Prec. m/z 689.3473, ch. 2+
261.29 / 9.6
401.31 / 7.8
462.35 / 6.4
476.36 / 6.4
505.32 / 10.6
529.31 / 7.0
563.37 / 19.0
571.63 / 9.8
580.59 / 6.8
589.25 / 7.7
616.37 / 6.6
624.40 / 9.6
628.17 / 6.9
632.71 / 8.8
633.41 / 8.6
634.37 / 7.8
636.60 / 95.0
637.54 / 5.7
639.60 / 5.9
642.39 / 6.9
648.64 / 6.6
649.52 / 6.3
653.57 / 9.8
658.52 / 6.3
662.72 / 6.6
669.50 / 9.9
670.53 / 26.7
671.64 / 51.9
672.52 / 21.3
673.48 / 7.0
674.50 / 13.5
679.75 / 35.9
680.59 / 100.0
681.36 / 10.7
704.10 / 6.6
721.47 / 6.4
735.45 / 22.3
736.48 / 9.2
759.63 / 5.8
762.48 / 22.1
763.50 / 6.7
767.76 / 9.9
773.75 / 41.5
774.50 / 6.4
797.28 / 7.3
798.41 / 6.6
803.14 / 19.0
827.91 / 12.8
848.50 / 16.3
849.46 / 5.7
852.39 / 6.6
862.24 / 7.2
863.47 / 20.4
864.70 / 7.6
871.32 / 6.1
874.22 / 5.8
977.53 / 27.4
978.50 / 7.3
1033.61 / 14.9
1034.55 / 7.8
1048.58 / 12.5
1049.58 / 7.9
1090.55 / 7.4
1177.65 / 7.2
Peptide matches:
1. LSEANTAQSTLDK	0.99
Modified residues: none
Backbone bonds with an ion: 7 of 12
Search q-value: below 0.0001
Protein match: Uncharacterized protein (A0A8W8L151)
Protein positions: 296-308
Protein's organism: Magallana gigas
Stretches of unproven order: L1-S2, A7-Q8, T10-K13
Labelled peaks:
680.59	prec-H2O++
977.53	y9
762.48	y7
863.47	y8
563.37	y5
1048.58	y10
1049.58	y10 isotope
401.31	b4
978.50	y9 isotope
1177.65	y11
763.50	y7 isotope
616.37	b6
476.36	y4

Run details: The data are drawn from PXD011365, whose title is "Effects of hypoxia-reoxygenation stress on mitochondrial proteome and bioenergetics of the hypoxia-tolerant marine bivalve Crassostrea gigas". Sample from Magallana gigas. The sample: material: gill mitochondria; extract: phosphoprotein-enriched mitochondrial proteins. Proteins were digested with trypsin. Fragments were measured at unit resolution, so match them within 0.5 m/z.